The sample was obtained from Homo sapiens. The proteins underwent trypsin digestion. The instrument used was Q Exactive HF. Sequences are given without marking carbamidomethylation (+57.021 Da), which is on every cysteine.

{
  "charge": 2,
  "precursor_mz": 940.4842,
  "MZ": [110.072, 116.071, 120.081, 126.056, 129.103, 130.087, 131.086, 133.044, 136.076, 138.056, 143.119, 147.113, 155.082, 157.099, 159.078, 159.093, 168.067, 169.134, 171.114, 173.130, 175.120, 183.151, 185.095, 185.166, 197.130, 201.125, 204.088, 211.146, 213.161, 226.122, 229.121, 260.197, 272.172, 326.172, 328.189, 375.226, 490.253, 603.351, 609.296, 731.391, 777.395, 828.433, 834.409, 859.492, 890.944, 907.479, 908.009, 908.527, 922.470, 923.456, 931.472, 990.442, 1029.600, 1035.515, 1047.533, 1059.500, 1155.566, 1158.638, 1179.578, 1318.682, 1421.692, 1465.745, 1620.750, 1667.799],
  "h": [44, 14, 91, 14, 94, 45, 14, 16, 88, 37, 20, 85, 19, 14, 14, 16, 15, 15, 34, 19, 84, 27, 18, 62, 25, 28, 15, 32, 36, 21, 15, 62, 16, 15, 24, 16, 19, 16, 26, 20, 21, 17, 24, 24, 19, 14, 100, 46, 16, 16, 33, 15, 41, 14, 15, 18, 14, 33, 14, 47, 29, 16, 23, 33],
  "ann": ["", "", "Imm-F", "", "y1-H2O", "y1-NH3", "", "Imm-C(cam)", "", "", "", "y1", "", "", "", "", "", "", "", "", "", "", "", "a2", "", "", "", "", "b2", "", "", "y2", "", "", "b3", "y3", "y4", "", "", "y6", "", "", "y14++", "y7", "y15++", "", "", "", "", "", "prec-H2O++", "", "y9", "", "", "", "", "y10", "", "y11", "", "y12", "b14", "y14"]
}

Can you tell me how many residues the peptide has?
Length: 16 residues.

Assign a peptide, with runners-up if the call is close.
VLDSFCEGLKQLDDLK
Confidence: 0.99

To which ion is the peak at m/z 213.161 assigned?
m/z 213.161 is b2: the first 2 residues (VL), charge 1+.

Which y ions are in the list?
y1, y2, y3, y4, y6, y7, y9, y10, y11, y12, y14 and y15.

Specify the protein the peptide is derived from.
Hemoglobin fetal subunit beta (P02081, Bos taurus), residues 66 to 81.

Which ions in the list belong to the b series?
b2, b3 and b14.